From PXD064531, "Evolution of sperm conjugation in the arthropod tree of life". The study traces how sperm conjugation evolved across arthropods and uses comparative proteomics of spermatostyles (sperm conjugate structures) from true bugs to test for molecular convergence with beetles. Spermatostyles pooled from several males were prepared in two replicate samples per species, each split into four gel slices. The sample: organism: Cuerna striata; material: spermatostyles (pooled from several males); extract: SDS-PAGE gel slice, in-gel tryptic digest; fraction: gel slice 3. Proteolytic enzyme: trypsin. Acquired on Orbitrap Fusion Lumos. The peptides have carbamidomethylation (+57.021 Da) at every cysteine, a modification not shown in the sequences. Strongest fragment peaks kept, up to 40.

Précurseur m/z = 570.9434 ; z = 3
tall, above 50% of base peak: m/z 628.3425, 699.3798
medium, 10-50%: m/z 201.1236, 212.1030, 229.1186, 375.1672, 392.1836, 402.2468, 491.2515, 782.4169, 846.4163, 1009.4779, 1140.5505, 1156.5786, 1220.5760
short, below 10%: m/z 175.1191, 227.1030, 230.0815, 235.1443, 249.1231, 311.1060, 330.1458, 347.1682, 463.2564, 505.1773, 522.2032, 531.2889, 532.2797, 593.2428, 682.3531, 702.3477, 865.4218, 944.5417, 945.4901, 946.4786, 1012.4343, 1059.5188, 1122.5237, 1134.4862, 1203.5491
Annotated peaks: 175.1191 -> y1, 201.1236 -> a2, 212.1030 -> int. PN, 227.1030 -> int. PE, 229.1186 -> b2, 311.1060 -> int. YM(ox), 375.1672 -> int. PNY, 392.1836 -> b3, 402.2468 -> y3, 463.2564 -> a4, 491.2515 -> b4, 522.2032 -> int. PNYM(ox), 531.2889 -> y4, 593.2428 -> int. PNYM(ox)A, 628.3425 -> y5, 682.3531 -> y6-NH3, 699.3798 -> y6, 702.3477 -> b6, 782.4169 -> y7-CH4SO, 846.4163 -> y7, 1009.4779 -> y8, 1059.5188 -> y9-CH4SO, 1156.5786 -> y10-CH4SO, 1203.5491 -> y10-NH3, 1220.5760 -> y10
Call: VEYVPNYM(ox)APEVQR [99%]
Mods: oxidation on M8
Precursor mass error: +0.0 ppm
Explained intensity: 84%
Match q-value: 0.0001
Source protein: Uncharacterized protein (g.15095, A0A1B6FW22)
Precursor neutral mass: 1709.808 Da
Residues the ladder does not order: V1-E2, P5-N6, V12-Q13